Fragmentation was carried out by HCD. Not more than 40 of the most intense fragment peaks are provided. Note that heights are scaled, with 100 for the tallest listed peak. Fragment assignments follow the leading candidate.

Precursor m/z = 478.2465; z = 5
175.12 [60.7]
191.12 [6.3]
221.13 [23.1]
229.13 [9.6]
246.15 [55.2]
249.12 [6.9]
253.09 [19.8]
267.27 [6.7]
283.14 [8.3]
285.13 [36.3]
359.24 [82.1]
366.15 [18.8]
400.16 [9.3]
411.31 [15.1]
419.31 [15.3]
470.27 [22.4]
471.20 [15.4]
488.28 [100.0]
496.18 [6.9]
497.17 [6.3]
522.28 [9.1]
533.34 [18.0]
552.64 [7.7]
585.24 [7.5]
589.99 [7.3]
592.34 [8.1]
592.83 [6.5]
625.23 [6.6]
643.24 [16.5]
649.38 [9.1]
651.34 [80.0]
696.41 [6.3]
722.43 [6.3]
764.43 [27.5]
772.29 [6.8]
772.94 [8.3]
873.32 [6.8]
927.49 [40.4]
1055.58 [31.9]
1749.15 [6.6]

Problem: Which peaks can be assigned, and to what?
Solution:
y1 175.12
a2 191.12
internal TF-CO 221.13
y2-NH3 229.13
y2 246.15
internal TF 249.12
internal HD 253.09
internal FH 285.13
y3 359.24
internal FHD 400.16
y4-H2O 470.27
b4 471.20
y4 488.28
internal HDNE 496.18
internal LKKY 533.34
b5 585.24
y9²⁺ 592.34
y5 651.34
y11²⁺ 722.43
y6 764.43
y12²⁺ 772.94
y7 927.49
y8 1055.58

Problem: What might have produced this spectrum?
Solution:
#1 AFHDNEETFLKKYLYEIAR (0.99)

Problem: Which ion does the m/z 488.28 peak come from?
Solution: m/z 488.28 is labelled y4, which refers to the last 4 residues (EIAR), charge 1+.

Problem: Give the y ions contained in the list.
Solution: y1, y2, y3, y4, y5, y6, y7, y8, y9, y11 and y12.

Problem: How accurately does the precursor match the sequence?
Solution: The theoretical value, m/z 478.2464, yields a relative error of +0.2 ppm.

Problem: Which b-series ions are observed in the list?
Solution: b4 and b5.